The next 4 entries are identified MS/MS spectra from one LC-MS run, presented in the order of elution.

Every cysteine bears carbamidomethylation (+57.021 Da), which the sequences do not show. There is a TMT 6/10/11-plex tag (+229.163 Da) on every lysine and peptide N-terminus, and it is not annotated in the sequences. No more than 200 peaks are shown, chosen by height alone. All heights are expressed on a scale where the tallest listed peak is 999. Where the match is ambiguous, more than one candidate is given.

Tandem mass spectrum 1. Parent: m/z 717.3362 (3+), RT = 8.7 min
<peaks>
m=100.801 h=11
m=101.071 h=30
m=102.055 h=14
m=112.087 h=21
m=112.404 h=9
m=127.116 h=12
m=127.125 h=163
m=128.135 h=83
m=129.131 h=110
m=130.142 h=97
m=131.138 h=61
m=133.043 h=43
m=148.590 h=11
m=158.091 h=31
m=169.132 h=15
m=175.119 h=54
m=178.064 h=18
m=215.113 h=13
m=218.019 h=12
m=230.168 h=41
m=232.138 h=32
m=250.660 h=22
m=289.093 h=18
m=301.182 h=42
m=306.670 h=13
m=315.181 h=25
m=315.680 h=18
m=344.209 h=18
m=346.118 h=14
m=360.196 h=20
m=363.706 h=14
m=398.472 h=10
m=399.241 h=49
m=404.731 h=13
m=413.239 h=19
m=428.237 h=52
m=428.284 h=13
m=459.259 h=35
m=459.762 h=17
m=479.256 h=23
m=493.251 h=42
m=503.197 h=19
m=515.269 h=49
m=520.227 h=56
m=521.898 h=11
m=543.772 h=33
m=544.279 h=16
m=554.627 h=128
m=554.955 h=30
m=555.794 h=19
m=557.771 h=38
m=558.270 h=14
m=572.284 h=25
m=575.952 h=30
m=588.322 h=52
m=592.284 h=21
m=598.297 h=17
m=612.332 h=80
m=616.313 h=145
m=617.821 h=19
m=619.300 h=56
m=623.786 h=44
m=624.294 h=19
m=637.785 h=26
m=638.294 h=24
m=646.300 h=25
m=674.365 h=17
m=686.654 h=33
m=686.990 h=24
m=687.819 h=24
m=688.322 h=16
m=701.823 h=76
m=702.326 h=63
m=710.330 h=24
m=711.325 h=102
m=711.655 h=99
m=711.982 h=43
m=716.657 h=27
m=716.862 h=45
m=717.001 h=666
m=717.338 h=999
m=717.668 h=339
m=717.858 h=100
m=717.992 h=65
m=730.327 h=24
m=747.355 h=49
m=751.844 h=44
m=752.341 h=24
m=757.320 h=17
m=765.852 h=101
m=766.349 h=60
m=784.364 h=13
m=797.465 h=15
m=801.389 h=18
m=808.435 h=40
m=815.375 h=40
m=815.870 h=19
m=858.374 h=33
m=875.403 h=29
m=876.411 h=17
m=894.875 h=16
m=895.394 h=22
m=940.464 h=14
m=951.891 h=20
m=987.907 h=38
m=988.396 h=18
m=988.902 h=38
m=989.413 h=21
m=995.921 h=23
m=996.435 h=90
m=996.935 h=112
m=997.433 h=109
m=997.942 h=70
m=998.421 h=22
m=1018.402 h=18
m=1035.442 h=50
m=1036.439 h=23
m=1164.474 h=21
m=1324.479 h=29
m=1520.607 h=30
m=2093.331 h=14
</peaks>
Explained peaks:
- y1 +R, 175.119
- y2 +G, 232.138
- y3 +Q, 360.196
- y4 +C, 520.227
- y5 +V, 619.300
- y6 +Q, 747.355
- y7 +Q, 875.403
- y8 +C, 1035.442
- y9 +E, 1164.474
- y12 +PVC, 1520.607
- b1 +N, 344.209
- b2++ +R, 250.660
- b3++ +E, 315.181
- b4++ +P, 363.706
- b5++ +V, 413.239
- b6++ +C, 493.251
- b7++ +E, 557.771
- b8++ +C, 637.785
- b9++ +Q, 701.823
- b10++ +Q, 765.852
- b11++ +V, 815.375
- b12++ +C, 895.394
- y1-NH3, 158.091
- y2-NH3, 215.113
- y4-NH3, 503.197
- y6-NH3, 730.327
- y7-NH3, 858.374
- y8-NH3, 1018.402
- y14-NH3++, 894.875
- b3-NH3, 612.332
- b3-NH3++, 306.670
- b5-NH3, 808.435
- b5-NH3++, 404.731
- b10-NH3++, 757.320
- parent-NH3+++, 711.325
- parent+++, 717.001
- int CQ, 289.093
- int CQG, 346.118
- Imm-Q, 101.071
- Imm-E, 102.055
- Imm-R-NH3, 112.087
- Imm-C(cam), 133.043
- tag ion, 230.168
- reporter, 127.125
- reporter, 128.135
- reporter, 129.131
- reporter, 130.142
- reporter, 131.138
- b3++ M+1, 315.680
- b7++ M+1, 558.270
- b9++ M+1, 702.326
- parent-NH3+++ M+1, 711.655
- parent+++ M+1, 717.338
- parent+++ M+2, 717.668
- b10++ M+1, 766.349
- b11++ M+1, 815.870
- y7 M+1, 876.411
- y8 M+1, 1036.439
First choice: NREPVCECQQVCQGR with an M+1 precursor
Confidence: almost certain, 99%
Next best: none
Intensity explained: 66% | Backbone bonds with an ion: 14 of 14 | Species: Gallus gallus | Neutral mass: 2148.987 Da (M+1 peak)

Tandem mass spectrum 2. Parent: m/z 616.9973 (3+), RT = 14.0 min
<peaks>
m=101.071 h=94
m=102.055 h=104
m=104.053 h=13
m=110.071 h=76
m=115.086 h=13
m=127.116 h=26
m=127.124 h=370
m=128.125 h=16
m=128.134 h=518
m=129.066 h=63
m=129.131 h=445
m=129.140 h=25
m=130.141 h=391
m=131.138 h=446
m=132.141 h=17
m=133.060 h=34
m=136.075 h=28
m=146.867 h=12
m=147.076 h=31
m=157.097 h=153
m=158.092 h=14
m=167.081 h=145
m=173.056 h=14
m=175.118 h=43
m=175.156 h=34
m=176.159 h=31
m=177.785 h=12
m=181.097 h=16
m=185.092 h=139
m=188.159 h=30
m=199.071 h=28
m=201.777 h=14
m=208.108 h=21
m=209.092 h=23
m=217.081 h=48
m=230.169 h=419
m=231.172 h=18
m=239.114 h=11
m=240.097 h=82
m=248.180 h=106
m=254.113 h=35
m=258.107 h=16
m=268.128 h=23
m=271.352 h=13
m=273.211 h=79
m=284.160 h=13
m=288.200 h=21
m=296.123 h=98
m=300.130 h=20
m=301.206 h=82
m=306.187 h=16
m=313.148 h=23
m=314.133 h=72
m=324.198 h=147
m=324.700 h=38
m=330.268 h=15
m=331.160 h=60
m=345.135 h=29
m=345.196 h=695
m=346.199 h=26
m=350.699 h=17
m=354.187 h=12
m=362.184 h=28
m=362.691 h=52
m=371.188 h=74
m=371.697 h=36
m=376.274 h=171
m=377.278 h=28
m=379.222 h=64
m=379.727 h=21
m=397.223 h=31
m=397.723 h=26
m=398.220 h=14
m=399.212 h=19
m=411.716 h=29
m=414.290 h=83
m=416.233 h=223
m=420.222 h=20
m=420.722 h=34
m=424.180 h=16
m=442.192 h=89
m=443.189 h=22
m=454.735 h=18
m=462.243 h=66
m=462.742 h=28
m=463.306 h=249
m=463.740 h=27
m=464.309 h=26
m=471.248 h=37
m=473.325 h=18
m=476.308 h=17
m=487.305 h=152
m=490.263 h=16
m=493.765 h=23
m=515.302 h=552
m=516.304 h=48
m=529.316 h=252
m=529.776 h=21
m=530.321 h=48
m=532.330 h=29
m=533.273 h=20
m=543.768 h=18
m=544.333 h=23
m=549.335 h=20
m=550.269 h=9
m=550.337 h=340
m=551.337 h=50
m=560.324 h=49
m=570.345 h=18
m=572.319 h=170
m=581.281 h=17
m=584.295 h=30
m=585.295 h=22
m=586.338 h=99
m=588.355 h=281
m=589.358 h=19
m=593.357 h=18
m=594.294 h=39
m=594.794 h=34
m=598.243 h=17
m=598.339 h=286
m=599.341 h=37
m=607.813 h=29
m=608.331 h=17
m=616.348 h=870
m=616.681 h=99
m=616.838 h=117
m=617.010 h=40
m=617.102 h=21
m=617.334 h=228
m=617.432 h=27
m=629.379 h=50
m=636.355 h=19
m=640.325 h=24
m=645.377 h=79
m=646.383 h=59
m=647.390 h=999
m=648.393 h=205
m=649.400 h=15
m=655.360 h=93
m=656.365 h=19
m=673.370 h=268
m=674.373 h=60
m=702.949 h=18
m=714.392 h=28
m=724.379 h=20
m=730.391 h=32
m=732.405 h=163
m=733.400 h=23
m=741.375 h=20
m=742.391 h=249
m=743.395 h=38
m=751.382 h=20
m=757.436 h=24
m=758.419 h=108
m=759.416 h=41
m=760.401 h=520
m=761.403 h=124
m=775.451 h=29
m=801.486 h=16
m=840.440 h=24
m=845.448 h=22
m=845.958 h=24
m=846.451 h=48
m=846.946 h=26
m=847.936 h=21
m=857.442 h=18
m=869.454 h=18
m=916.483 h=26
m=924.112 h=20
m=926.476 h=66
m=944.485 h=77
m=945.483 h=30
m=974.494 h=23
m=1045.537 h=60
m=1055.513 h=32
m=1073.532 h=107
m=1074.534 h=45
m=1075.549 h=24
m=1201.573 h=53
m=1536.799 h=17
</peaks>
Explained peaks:
- y1 +K, 376.274
- y2 +S, 463.306
- y3 +S, 550.337
- y4 +P, 647.390
- y4++, 324.198
- y5 +Q, 775.451
- b1 +A, 301.206
- b2 +L, 414.290
- b3 +D, 529.316
- b4 +G, 586.338
- b5 +S, 673.370
- b6 +S, 760.401
- b8 +PS, 944.485
- b9 +E, 1073.532
- y3-H2O, 532.330
- y4-H2O, 629.379
- y5-H2O, 757.436
- y5-NH3, 758.419
- y5-H2O++, 379.222
- y7-NH3, 974.494
- b5-H2O, 655.360
- b6-H2O, 742.391
- b8-H2O, 926.476
- b9-H2O, 1055.513
- a1, 273.211
- a5, 645.377
- a6, 732.405
- a9, 1045.537
- int SP-CO, 157.097
- int SP-H2O, 167.081
- int DG, 173.056
- int SP, 185.092
- int SE-H2O, 199.071
- int SE, 217.081
- int EQ-H2O, 240.097
- int EQ, 258.107
- int PSE-H2O, 296.123
- int QPS, 313.148
- int PSE, 314.133
- int PSEQ, 442.192
- Imm-Q, 101.071
- Imm-E, 102.055
- tag ion, 230.169
- reporter, 127.124
- reporter, 128.125
- reporter, 128.134
- reporter, 129.131
- reporter, 129.140
- reporter, 130.141
- reporter, 131.138
- reporter M+1, 132.141
- tag ion M+1, 231.172
- y4++ M+1, 324.700
- y1 M+1, 377.278
- y5-H2O++ M+1, 379.727
- y2 M+1, 464.309
- b3 M+1, 530.321
- y3 M+1, 551.337
- a5 M+1, 646.383
- y4 M+1, 648.393
- y4 M+2, 649.400
- b5-H2O M+1, 656.365
- b5 M+1, 674.373
- b6-H2O M+1, 743.395
- y5-NH3 M+1, 759.416
- b6 M+1, 761.403
- b8 M+1, 945.483
- b9 M+1, 1074.534
First choice: ALDGSSPSEQPSSK with an M+1 precursor
Confidence: almost certain, 99%
Next best: none
Intensity explained: 59% | Backbone bonds with an ion: 12 of 13 | Species: Gallus gallus | Neutral mass: 1847.970 Da (M+1 peak)

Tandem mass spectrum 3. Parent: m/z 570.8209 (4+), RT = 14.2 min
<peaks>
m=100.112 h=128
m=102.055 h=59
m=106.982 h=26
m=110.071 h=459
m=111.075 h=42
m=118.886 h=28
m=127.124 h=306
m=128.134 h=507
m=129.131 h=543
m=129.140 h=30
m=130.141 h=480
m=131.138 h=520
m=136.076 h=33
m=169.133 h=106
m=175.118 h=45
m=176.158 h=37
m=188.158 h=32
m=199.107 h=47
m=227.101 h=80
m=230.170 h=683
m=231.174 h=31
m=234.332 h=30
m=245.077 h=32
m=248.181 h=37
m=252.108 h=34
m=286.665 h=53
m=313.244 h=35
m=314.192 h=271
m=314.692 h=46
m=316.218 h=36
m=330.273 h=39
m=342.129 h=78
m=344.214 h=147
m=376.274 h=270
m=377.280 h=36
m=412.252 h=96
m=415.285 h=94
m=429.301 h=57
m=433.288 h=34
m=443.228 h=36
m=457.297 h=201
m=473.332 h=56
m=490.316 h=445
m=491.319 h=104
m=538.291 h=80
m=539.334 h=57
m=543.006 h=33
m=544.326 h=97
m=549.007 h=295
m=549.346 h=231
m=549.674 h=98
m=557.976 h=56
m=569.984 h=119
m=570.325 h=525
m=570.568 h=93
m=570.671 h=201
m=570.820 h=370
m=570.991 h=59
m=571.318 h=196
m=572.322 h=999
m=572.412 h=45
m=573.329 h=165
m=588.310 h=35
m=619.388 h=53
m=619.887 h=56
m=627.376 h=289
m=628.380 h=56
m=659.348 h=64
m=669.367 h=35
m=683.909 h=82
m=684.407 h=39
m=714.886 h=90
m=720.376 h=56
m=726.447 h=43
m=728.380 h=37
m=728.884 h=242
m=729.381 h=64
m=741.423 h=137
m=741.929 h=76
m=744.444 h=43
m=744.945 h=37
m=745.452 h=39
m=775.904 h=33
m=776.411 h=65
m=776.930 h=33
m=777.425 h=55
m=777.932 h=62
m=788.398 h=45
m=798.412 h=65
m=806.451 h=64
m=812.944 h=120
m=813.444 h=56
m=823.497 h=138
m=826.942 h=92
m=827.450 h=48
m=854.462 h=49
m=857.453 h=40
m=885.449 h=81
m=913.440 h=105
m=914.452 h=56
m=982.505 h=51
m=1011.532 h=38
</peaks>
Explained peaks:
- y1 +K, 376.274
- y2 +N, 490.316
- y3 +H, 627.376
- y3++, 314.192
- y4 +V, 726.447
- y5 +P, 823.497
- y5++, 412.252
- y7++ +GK, 619.388
- y8++ +E, 683.909
- y9++ +D, 741.423
- y11++ +PE, 854.462
- b1 +N, 344.214
- b2 +L, 457.297
- b4 +DP, 669.367
- b5 +E, 798.412
- b6 +D, 913.440
- b9++ +EGK, 728.884
- b10++ +P, 777.425
- b11++ +V, 826.942
- b9-NH3++, 720.376
- a1, 316.218
- a2, 429.301
- a3, 544.326
- a6, 885.449
- parent++++, 570.568
- int PE-CO, 199.107
- int PE, 227.101
- int ED, 245.077
- int HN, 252.108
- int DPE, 342.129
- int GK, 415.285
- Imm-E, 102.055
- Imm-H, 110.071
- tag ion, 230.170
- reporter, 127.124
- reporter, 128.134
- reporter, 129.131
- reporter, 129.140
- reporter, 130.141
- reporter, 131.138
- Imm-H M+1, 111.075
- tag ion M+1, 231.174
- y3++ M+1, 314.692
- y1 M+1, 377.280
- y2 M+1, 491.319
- parent++++ M+1, 570.820
- y7++ M+1, 619.887
- y3 M+1, 628.380
- y8++ M+1, 684.407
- b9++ M+1, 729.381
- y9++ M+1, 741.929
- b10++ M+1, 777.932
- b11++ M+1, 827.450
First choice: NLDPEDEGKPVHNK with an M+1 precursor
Confidence: almost certain, 99%
Next best: none
Intensity explained: 63% | Backbone bonds with an ion: 12 of 13 | Species: Gallus gallus | Neutral mass: 2279.254 Da (M+1 peak)

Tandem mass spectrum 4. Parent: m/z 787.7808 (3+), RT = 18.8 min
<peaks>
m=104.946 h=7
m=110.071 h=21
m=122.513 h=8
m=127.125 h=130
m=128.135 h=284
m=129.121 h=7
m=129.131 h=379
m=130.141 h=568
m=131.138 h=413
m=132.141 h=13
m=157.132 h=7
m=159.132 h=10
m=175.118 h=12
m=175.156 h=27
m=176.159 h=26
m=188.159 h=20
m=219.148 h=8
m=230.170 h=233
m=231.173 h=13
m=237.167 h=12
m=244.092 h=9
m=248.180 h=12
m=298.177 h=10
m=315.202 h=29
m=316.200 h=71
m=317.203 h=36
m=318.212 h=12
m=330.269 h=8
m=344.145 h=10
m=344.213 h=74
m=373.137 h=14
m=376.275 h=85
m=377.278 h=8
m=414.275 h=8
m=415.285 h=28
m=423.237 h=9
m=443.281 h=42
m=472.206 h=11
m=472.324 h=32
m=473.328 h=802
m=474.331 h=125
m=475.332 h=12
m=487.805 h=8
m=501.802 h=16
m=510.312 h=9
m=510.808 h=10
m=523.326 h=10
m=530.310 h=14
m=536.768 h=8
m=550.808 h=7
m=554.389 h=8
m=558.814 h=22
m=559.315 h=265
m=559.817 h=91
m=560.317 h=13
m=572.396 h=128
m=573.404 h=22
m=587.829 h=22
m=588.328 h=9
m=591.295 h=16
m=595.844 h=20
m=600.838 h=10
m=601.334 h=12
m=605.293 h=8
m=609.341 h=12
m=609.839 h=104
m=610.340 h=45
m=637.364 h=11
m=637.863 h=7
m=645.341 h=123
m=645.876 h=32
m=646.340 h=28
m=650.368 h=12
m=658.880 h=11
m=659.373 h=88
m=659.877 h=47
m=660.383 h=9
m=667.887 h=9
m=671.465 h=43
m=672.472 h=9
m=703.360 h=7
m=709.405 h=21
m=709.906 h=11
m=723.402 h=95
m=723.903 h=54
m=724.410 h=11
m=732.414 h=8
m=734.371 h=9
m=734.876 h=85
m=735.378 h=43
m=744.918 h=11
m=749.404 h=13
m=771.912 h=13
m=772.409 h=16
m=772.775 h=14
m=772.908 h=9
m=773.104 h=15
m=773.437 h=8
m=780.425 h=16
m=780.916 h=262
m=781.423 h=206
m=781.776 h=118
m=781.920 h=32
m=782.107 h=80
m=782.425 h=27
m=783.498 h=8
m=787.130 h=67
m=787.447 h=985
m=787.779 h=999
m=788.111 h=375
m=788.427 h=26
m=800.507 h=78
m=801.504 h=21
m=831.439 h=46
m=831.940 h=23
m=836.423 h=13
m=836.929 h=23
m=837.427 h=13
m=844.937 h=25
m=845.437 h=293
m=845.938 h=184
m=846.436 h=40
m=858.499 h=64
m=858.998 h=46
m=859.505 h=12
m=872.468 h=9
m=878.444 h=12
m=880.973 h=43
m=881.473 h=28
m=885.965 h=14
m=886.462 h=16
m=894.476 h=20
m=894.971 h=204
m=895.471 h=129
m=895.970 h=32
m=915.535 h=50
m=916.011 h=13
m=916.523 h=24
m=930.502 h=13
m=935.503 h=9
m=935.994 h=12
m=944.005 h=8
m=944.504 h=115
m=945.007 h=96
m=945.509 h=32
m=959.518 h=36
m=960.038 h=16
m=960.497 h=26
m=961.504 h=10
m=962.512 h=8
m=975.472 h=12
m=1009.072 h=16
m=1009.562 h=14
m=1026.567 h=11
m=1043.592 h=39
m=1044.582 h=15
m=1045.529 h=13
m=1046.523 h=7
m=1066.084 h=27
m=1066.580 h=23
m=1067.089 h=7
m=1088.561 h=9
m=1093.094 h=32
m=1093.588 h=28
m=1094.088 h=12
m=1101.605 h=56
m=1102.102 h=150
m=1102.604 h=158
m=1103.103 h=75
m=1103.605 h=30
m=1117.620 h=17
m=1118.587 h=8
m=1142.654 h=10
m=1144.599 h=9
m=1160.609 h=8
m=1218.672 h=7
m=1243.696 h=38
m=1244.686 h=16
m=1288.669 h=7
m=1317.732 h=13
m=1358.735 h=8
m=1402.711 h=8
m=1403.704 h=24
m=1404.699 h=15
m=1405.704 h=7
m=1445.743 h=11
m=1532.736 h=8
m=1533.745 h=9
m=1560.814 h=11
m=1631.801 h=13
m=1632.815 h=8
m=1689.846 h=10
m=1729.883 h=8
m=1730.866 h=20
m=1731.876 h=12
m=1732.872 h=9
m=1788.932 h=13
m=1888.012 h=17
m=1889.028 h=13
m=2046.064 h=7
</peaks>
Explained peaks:
- y1 +K, 376.275
- y2 +P, 473.328
- y2++, 237.167
- y3 +V, 572.396
- y4 +V, 671.465
- y5 +E, 800.507
- y6 +N[+0.9840], 915.535
- y7 +Q, 1043.592
- y8 +V, 1142.654
- y9 +T, 1243.696
- y10 +D, 1358.735
- y11++ +K, 858.499
- y12++ +D, 916.011
- b1 +N, 344.213
- b2 +V, 443.281
- b3 +S, 530.310
- b4 +D, 645.341
- b5++ +K, 501.802
- b6 +D, 1117.620
- b6++, 559.315
- b7 +T, 1218.672
- b7++, 609.839
- b8 +V, 1317.732
- b8++, 659.373
- b9++ +Q, 723.402
- b10 +N[+0.9840], 1560.814
- b10++, 780.916
- b11++ +E, 845.437
- b12 +V, 1788.932
- b12++, 894.971
- b13 +V, 1888.012
- b13++, 944.504
- y3-H2O, 554.389
- y7-NH3, 1026.567
- b6-NH3++, 550.808
- b7-H2O++, 600.838
- b8-H2O++, 650.368
- b10-H2O++, 771.912
- b10-NH3++, 772.409
- b11-NH3++, 836.929
- b12-H2O++, 885.965
- b13-H2O++, 935.503
- b13-NH3++, 935.994
- a2, 415.285
- parent-NH3+++, 781.776
- parent+++, 787.447
- int QN[+0.9840], 244.092
- int N[+0.9840]EV, 344.145
- int QN[+0.9840]E, 373.137
- int VQN[+0.9840]E, 472.206
- tag ion, 230.170
- reporter, 127.125
- reporter, 128.135
- reporter, 129.131
- reporter, 130.141
- reporter, 131.138
- reporter M+1, 132.141
- tag ion M+1, 231.173
- y1 M+1, 377.278
- y2 M+1, 474.331
- y2 M+2, 475.332
- b6++ M+1, 559.817
- b6++ M+2, 560.317
- y3 M+1, 573.404
- b7-H2O++ M+1, 601.334
- b7++ M+1, 610.340
- b4 M+1, 646.340
- b8++ M+1, 659.877
- b8++ M+2, 660.383
- y4 M+1, 672.472
- b9++ M+1, 723.903
- b9++ M+2, 724.410
- b10-NH3++ M+1, 772.908
- b10++ M+1, 781.423
- b10++ M+2, 781.920
- parent-NH3+++ M+1, 782.107
- b10++ M+3, 782.425
- parent+++ M+1, 787.779
- parent+++ M+2, 788.111
- y5 M+1, 801.504
- b11-NH3++ M+1, 837.427
- b11++ M+1, 845.938
- b11++ M+2, 846.436
- y11++ M+1, 858.998
- y11++ M+2, 859.505
- b12-H2O++ M+1, 886.462
- b12++ M+1, 895.471
- b12++ M+2, 895.970
- b13++ M+1, 945.007
- b13++ M+2, 945.509
- b13 M+1, 1889.028
First choice: NVSDKDTVQN[+0.9840]EVVPK with an M+1 precursor
Confidence: highly likely, 90%
Next best: none
Intensity explained: 81% | Backbone bonds with an ion: 14 of 14 | Neutral mass: 2360.321 Da (M+1 peak)

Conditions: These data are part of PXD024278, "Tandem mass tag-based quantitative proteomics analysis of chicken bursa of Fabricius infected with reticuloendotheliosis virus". The material is from Gallus gallus. Recorded for this sample: strain: specific-pathogen-free chicken; material: bursa of Fabricius; fraction: 5. Proteins were subjected to digestion with trypsin. MS/MS on Q Exactive Plus, fragmentation by HCD.